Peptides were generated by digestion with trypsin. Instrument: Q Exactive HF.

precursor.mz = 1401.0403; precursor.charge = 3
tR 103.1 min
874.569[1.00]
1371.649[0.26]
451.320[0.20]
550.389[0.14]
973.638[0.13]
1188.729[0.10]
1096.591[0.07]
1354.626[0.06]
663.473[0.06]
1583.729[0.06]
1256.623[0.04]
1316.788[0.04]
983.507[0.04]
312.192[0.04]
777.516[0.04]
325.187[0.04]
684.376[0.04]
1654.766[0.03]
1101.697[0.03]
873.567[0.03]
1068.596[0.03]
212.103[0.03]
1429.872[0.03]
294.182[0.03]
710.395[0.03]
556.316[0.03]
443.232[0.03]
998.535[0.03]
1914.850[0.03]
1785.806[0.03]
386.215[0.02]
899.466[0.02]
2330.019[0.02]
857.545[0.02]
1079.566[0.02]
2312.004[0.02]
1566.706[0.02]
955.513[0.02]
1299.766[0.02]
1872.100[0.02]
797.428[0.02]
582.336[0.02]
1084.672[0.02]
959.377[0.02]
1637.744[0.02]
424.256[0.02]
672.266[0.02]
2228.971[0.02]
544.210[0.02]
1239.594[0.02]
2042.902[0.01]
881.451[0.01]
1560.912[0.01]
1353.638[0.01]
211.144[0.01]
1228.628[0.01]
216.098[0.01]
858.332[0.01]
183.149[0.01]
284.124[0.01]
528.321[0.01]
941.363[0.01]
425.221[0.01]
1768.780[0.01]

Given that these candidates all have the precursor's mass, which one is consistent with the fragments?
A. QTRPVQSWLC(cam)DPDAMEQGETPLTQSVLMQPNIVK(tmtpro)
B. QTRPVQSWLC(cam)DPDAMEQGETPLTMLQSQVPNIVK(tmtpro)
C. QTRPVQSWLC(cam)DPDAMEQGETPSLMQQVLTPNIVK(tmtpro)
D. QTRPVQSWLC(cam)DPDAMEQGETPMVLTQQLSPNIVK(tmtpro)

B
The counts of b and y ions that match are 22 for A, 27 for B, 21 for C and 21 for D.

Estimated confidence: secure
Interpreted peaks: internal PL-CO (183.15), internal PL (211.14), b2-H2O (212.10), internal QS (216.10), internal PDA (284.12), internal TPL-H2O (294.18), internal TPL (312.19), internal PVQ (325.19), b3 (386.22), internal VPNI (424.26), internal PLTM (443.23), y1 (451.32), internal PDAME (544.21), y2 (550.39), internal PLTML (556.32), b5 (582.34), y3 (663.47), internal PDAMEQ (672.27), internal PLTMLQ (684.38), b6 (710.40), y4 (777.52), b7 (797.43), y5-NH3 (857.55), y5 (874.57), a8 (955.51), y6 (973.64), b8 (983.51), a9 (1068.60), b9-NH3 (1079.57), y7-NH3 (1084.67), b9 (1096.59), y7 (1101.70), y8 (1188.73), a10 (1228.63), b10-NH3 (1239.59), b10 (1256.62), y9-NH3 (1299.77), y9 (1316.79), b11-H2O (1353.64), b11-NH3 (1354.63), b11 (1371.65), y10 (1429.87), y11 (1560.91), b13-NH3 (1566.71), b13 (1583.73), b14-NH3 (1637.74), b14 (1654.77), b15-NH3 (1768.78), b15 (1785.81), y14 (1872.10), b16 (1914.85), b17 (2042.90), b19 (2228.97), b20-H2O (2312.00), b20 (2330.02)